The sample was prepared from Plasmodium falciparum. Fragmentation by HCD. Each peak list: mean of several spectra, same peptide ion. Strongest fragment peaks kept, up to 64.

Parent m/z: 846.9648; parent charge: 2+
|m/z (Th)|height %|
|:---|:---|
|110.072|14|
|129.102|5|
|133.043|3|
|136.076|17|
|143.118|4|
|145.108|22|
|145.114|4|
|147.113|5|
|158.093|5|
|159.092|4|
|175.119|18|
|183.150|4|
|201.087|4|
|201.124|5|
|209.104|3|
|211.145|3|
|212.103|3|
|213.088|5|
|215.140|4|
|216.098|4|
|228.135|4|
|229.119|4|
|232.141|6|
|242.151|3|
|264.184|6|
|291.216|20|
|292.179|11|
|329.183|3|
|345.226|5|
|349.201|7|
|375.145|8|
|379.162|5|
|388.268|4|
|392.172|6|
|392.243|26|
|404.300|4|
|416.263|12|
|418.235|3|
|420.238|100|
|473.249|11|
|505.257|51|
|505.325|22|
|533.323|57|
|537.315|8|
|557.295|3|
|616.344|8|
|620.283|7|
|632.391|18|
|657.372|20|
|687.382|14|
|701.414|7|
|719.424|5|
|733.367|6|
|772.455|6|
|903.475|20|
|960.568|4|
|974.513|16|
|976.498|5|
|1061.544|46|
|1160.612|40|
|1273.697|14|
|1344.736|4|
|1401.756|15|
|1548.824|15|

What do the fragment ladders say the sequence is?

A neutral mass of 1691.915 Da follows from the precursor at m/z 846.9648 with charge 2+.

Start at 19.018 (water plus a proton) and follow the y series from the C-terminus:
y1 175.119: +156.101 = R
y2 232.141: +57.022 = G
y 392.172: +160.031 = perhaps C + G (order unknown)
y 505.257: +113.085 = L/I
y 620.283: +115.026 = D
y 733.367: +113.084 = L/I
y 903.475: +170.108 = perhaps A + V, or G + L/I (order unknown)
y 974.513: +71.038 = A
y 1061.544: +87.031 = S
y 1160.612: +99.068 = V
y 1273.697: +113.085 = L/I
y 1344.736: +71.039 = A
y 1401.756: +57.020 = G
Interval from the last y ion to the full peptide (MH+): 291.17 = F with the terminal +144.10

The b ladder begins at 1.007 (a proton) and is read from the N-terminus:
b1 292.179: +291.172 = F with the terminal +144.10
b2 349.201: +57.022 = G
b3 420.238: +71.037 = A
b4 533.323: +113.085 = L/I
b5 632.391: +99.068 = V
b6 719.424: +87.033 = S
b 960.568: +241.144 = perhaps L/I + Q (order unknown)

Combined: (itraq4)-FGALVSA[170.108]LDL[160.031]GR. These steps give only the mass of each gap. Mass does not tell L from I, so L stands for either.

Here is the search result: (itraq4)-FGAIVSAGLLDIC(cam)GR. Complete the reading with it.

- GL: calculated 170.106, observed 170.108
- C(cam): calculated 160.031, observed 160.031
The whole peptide comes to 1691.915 Da, against 1691.915 measured.

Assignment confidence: 99%
Assigned peaks: y1 (175.119), y2 (232.141), y3 (392.172), y4 (505.257), y5 (620.283), y6 (733.367), y8 (903.475), y9 (974.513), y10 (1061.544), y11 (1160.612), y12 (1273.697), y13 (1344.736), y14 (1401.756), b1 (292.179), b2 (349.201), b3 (420.238), b4 (533.323), b5 (632.391), b6 (719.424), b9 (960.568), y1-17 (158.093), y3-17 (375.145), b6-18 (701.414), b7-18 (772.455), a1 (264.184), a3 (392.243), a4 (505.325), int. LD-28 (201.124), int. SAG (216.098), int. LD (229.119), int. GAI (242.151), int. SAGL (329.183), immonium C(cam) (133.043), cleaved tag (145.108)